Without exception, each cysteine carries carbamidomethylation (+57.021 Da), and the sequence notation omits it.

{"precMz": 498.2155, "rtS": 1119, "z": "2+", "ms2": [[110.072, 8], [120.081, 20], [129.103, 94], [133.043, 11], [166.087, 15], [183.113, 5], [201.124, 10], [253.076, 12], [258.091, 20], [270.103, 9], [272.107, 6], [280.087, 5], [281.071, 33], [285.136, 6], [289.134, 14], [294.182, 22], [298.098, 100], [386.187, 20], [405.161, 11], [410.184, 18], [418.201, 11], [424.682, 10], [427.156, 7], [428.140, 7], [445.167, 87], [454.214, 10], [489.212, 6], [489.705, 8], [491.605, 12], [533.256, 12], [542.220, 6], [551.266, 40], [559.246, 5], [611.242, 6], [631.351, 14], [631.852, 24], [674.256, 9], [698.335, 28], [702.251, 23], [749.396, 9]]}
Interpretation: CHFPCKF - 0.99
Precursor error: +1.1 ppm; Explained intensity: 66%; Bond coverage: 6 of 6; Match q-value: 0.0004; Cleavage: one end was not made by the enzyme; Order not shown by the fragments: none
Annotation: 110.072 is immonium H, 120.081 is immonium F, 133.043 is a1, 166.087 is y1, 258.091 is internal PC, 270.103 is a2, 280.087 is b2-H2O, 285.136 is internal HF, 289.134 is internal CK, 294.182 is y2, 298.098 is b2, 386.187 is internal PCK, 405.161 is internal FPC, 418.201 is y6^2, 427.156 is b3-H2O, 445.167 is b3, 454.214 is y3, 489.212 is precursor-H2O^2, 489.705 is precursor-NH3^2, 533.256 is y4-H2O, 542.220 is b4, 551.266 is y4, 674.256 is a5, 698.335 is y5, 702.251 is b5

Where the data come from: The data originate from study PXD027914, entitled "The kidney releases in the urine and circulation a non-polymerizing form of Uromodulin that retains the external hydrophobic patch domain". The sample originates from Homo sapiens. Sample conditions: method: Orbitrap Fusion Lumos, chymotrypsin digest, EThcD. The digest was prepared with chymotrypsin. The technique used to fragment the peptides was HCD.